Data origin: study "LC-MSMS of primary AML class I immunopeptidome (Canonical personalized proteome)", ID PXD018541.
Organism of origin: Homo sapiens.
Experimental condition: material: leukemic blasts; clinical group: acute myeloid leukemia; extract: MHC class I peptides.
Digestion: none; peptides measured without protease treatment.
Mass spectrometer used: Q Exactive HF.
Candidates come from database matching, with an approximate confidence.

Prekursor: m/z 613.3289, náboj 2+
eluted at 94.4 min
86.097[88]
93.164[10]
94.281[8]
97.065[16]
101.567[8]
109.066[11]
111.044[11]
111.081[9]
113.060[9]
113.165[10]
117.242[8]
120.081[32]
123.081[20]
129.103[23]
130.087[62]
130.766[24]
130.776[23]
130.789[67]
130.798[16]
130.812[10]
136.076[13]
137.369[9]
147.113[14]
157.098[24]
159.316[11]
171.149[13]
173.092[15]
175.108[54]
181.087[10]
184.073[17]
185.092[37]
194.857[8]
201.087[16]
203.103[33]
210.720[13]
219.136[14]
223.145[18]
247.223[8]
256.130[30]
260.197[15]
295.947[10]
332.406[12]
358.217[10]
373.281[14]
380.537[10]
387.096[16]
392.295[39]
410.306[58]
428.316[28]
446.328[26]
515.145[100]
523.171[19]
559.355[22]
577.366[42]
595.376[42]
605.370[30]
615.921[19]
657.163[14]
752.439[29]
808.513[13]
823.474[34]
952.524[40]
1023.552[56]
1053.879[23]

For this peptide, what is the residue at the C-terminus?
K, that is, lysine.

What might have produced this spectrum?
TTAEAFTMLLK
ID confidence: 0.99

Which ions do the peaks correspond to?
y1 +K at 147.11, y2 +L at 260.20, y3 +L at 373.28, y5 +TM at 605.37, y6 +F at 752.44, y7 +A at 823.47, y8 +E at 952.52, y9 +A at 1023.55, b2 +TT at 203.10, y1-H2O at 129.10, y1-NH3 at 130.09, b2-H2O at 185.09, b3-H2O at 256.13, a2 at 175.11, MLL internal at 358.22, immonium L/I at 86.10, immonium F at 120.08

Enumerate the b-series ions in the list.
b2.

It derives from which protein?
BTB/POZ domain-containing protein 9 (BTBD9, Q96Q07), residues 83 to 93.